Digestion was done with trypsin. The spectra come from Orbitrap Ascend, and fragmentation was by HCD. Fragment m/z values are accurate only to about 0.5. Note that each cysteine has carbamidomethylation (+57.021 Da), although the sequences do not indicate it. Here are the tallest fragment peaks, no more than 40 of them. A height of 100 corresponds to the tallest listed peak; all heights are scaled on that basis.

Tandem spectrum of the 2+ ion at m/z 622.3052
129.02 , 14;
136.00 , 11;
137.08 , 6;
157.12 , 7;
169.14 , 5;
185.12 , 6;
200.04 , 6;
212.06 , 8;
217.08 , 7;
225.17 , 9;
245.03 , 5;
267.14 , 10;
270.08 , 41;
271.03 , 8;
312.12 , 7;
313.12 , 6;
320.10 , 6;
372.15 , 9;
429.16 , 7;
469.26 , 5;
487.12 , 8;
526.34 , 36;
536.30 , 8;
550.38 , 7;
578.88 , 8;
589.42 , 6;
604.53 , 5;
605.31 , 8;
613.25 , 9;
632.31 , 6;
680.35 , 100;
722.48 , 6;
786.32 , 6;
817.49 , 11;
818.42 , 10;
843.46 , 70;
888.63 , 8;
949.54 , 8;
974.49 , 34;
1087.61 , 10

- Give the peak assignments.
  129.02	a2
136.00	immonium Y
157.12	b2
212.06	y2
270.08	b3
312.12	y6^2+
372.15	y3
429.16	y4
526.34	y5
536.30	a5
605.31	y6-H2O
613.25	parent-H2O^2+
680.35	y7
843.46	y8
974.49	y9
1087.61	y10

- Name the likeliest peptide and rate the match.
  GVLMYGPPGCGK[Label:13C(6)15N(2)]
Estimated probability: 0.99